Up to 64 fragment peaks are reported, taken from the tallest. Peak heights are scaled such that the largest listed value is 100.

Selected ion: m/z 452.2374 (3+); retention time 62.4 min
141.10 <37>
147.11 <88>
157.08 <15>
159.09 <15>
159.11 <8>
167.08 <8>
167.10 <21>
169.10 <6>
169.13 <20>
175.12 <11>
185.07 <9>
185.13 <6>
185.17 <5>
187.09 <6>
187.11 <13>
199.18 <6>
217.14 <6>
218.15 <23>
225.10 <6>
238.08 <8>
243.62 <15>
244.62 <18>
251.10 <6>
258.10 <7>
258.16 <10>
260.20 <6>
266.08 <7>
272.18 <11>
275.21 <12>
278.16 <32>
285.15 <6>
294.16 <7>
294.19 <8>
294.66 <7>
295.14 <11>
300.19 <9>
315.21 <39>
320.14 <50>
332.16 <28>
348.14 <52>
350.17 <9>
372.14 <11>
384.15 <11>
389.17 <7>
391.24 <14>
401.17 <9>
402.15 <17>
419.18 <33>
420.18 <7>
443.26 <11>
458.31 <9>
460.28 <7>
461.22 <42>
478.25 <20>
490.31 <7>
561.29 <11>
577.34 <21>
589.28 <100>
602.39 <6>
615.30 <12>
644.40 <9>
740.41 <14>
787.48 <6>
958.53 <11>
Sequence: HH[Carbamidomethyl]SPVYSVIMK - very weak; alternatively H[Carbamidomethyl]HSPVYSVIMK - very weak; alternatively [Carbamidomethyl]-HHSPVYSVIMK - very weak
The site of the modification is ambiguous.
Observed mass: 1353.690 Da
Annotation for the leading candidate: y1+ at 147.11; y2+ at 278.16; int. SVI at 300.19; y3+ at 391.24; b3-H2O+ at 401.17; b3+ at 419.18; y4+ at 490.31; y5+ at 577.34; b5+ at 615.30; y6+ at 740.41

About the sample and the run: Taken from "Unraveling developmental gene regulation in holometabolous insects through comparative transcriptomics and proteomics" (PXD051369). The sample was obtained from Bombyx mori. Conditions of this sample: material: whole animal; time: egg, freshly laid (white); stage: egg. Peptides were generated by digestion with trypsin. Instrument and fragmentation method: Orbitrap Exploris 480, HCD.